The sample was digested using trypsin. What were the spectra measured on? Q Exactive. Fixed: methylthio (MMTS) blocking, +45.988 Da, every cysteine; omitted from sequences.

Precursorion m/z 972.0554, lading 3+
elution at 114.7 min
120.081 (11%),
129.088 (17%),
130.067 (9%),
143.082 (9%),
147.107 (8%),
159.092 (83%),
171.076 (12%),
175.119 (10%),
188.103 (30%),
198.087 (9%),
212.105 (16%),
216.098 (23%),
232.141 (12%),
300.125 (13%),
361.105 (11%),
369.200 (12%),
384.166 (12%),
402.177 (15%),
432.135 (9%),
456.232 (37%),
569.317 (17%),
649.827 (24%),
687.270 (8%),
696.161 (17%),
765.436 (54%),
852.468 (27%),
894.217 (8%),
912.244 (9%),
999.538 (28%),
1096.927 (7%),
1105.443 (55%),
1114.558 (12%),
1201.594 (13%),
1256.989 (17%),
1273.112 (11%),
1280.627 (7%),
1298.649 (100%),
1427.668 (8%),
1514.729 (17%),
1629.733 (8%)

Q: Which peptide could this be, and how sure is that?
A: NTWSSEPNCACDSEPSDFSPVISHGR - firm

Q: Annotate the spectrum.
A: 175.119 is y1, 232.141 is y2, 369.200 is y3, 456.232 is y4, 569.317 is y5, 765.436 is y7, 852.468 is y8, 999.538 is y9, 1114.558 is y10, 1201.594 is y11, 1298.649 is y12, 649.827 is y12^2+, 1514.729 is y14, 1105.443 is y20^2+, 1256.989 is y23^2+, 216.098 is b2, 402.177 is b3, 1280.627 is y12-H2O, 1096.927 is y20-NH3^2+, 198.087 is b2-H2O, 384.166 is b3-H2O, 687.270 is b6-H2O, 188.103 is a2, 432.135 is int PNCA, 696.161 is int PNCACD, 120.081 is imm(F), 159.092 is imm(W)

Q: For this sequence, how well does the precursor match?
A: Referenced to the computed m/z of 972.0560, the error is -0.6 ppm.